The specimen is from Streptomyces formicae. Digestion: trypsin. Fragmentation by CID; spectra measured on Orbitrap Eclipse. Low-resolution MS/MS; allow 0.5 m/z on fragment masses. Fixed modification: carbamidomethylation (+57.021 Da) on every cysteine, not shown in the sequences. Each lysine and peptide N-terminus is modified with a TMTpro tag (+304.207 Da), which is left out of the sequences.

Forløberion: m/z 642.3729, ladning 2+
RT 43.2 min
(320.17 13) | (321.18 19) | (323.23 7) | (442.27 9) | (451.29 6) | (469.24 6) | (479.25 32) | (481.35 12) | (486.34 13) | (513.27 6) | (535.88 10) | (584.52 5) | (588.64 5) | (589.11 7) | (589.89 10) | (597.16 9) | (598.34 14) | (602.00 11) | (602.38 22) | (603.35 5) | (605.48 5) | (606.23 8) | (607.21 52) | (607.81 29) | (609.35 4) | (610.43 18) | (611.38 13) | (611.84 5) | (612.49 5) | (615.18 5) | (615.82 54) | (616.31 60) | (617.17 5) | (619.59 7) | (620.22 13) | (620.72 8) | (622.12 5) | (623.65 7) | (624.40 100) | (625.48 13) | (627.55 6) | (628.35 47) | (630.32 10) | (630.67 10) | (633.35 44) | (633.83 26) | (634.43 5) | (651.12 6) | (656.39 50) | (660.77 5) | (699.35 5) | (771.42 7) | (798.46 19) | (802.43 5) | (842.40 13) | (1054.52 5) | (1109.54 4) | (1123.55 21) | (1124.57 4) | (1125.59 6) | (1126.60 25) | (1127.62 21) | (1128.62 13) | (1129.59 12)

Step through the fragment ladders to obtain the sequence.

In neutral form, the 2+ precursor at m/z 642.3729 has a mass of 1282.731 Da.

y series, C-terminal end first, starting from the mass of water plus a proton (19.018):
y ion 486.34: +467.32 = a stretch of undetermined residues
y ion 656.39: +170.05 = a gap consistent with A + V, or G + L/I
y ion 771.42: +115.03 = D
y ion 842.40: +70.98 = A
From the final y ion to the whole peptide (MH+): 441.34 = H with the terminal +304.21

b ions, from the N-terminus, starting at a proton (1.007):
b1 442.27: +441.26 = H with the terminal +304.21
b2 513.27: +71.00 = A
b3 628.35: +115.08 = D
b4 699.35: +71.00 = A
b5 798.46: +99.11 = V
b ion 1109.54: +311.08 = a stretch of undetermined residues
Remaining mass between the last b ion and MH+ - H2O: 156.19 = R

Putting the steps together: HADAV<gap 311.08>R. This is not a full sequence.

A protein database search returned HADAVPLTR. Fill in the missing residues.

PLT accounts for the 311.08 gap (calc. 311.185).
Its calculated mass is 1282.732 Da, and the precursor gives 1282.731.

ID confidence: 0.99
Peak labels: y4 486.34, y6 +AV 656.39, y7 +D 771.42, y8 +A 842.40, b1 +H 442.27, b2 +A 513.27, b3 +D 628.35, b4 +A 699.35, b5 +V 798.46, b8 +PLT 1109.54, y4-NH3 469.24, b3-H2O 610.43, precursor-H2O^2 633.35